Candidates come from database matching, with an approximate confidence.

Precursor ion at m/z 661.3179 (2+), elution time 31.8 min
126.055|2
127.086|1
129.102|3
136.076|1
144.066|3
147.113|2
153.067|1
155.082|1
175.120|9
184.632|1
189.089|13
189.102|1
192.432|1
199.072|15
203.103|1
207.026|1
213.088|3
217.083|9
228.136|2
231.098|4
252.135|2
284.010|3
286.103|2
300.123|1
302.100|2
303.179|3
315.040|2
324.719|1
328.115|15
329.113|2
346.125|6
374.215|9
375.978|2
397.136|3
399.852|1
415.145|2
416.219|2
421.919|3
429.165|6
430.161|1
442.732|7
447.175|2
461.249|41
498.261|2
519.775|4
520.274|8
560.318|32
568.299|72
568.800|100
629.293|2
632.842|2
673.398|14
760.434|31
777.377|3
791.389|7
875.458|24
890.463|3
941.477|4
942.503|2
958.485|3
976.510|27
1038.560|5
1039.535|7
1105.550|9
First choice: DTETDSLVSAQR (99%)
Precursor mass error: +4.2 ppm
Source protein: Segment polarity protein dishevelled homolog DVL-3 (DVL3, Q92997)
Residues: 132-143
Measured neutral mass: 1320.621 Da
Marked peaks:
mz,ion
175.12,y1
189.09,a2
199.07,b2-18
203.10,internal-TE-28
213.09,internal-TE-18
217.08,b2
231.10,internal-TE
303.18,y2
328.12,b3-18
346.13,b3
374.22,y3
429.17,b4-18
447.18,b4
461.25,y4
560.32,y5
673.40,y6
760.43,y7
875.46,y8
976.51,y9
1105.55,y10

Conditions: The biological source of the sample is Homo sapiens. Spectra were acquired by HCD fragmentation.